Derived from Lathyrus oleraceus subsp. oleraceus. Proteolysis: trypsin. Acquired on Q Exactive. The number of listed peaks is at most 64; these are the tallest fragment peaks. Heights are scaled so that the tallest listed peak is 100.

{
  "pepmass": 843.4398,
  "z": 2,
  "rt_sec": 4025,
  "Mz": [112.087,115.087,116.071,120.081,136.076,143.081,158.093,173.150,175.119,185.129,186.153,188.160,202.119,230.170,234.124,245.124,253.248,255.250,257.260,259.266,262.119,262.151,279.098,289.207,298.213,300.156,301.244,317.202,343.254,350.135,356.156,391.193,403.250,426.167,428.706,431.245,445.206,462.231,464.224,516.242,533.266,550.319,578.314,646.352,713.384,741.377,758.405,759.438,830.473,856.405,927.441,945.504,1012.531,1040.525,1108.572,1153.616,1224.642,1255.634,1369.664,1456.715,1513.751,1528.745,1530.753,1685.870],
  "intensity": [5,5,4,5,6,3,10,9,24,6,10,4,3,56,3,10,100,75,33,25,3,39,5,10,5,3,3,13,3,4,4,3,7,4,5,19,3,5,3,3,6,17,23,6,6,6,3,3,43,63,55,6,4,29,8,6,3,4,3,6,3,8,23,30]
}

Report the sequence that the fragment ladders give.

Precursor m/z = 843.4398, charge = 2+, neutral mass = 1684.865 Da.

y series read C-terminus first; origin at water plus a proton (19.018):
y1 175.119: +156.101 = R
y2 262.151: +87.032 = S
y3 391.193: +129.042 = E
y4 462.231: +71.038 = A
y5 533.266: +71.035 = A
y6 646.352: +113.086 = L/I
y7 759.438: +113.086 = L/I
y8 830.473: +71.035 = A
y9 945.504: +115.031 = D
y10 1108.572: +163.068 = Y
y11 1255.634: +147.062 = F
y12 1369.664: +114.030 = N
Interval from the last y ion to the full peptide (MH+): 316.21 = S with the terminal +229.16

The b series goes from the N-terminus, and its starting value is a proton (1.007):
b1 317.202: +316.195 = S with the terminal +229.16
b2 431.245: +114.043 = N
b3 578.314: +147.069 = F
b4 741.377: +163.063 = Y
b5 856.405: +115.028 = D
b6 927.441: +71.036 = A
b7 1040.525: +113.084 = L/I
b8 1153.616: +113.091 = L/I
b9 1224.642: +71.026 = A

Sequence matched: (+229.16)-SNFYDALLAAESR (theoretical mass 1684.862 Da). The masses do not tell L from I, so that choice is not read from the ladders.

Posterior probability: 0.99
Annotated peaks: y_1+ (175.119), y_2+ (262.151), y_3+ (391.193), y_4+ (462.231), y_5+ (533.266), y_6+ (646.352), y_7+ (759.438), y_8+ (830.473), y_9+ (945.504), y_10+ (1108.572), y_11+ (1255.634), y_12+ (1369.664), b_1+ (317.202), b_2+ (431.245), b_3+ (578.314), b_4+ (741.377), b_5+ (856.405), b_6+ (927.441), b_7+ (1040.525), b_8+ (1153.616), b_9+ (1224.642), y_1-NH3+ (158.093), y_2-NH3+ (245.124), y_4-NH3+ (445.206), y_5-NH3+ (516.242), a_1+ (289.207), a_2+ (403.250), a_3+ (550.319), a_4+ (713.384), a_7+ (1012.531), parent+ (1685.870), int AA-CO (115.087), int AA (143.081), int AL (185.129), int NF-CO (234.124), int NF (262.119), int YD (279.098), int ALL (298.213), int DAL (300.156), int YDA (350.135), int FYD (426.167), R-NH3 immonium (112.087), F immonium (120.081), Y immonium (136.076), cleaved tag (230.170)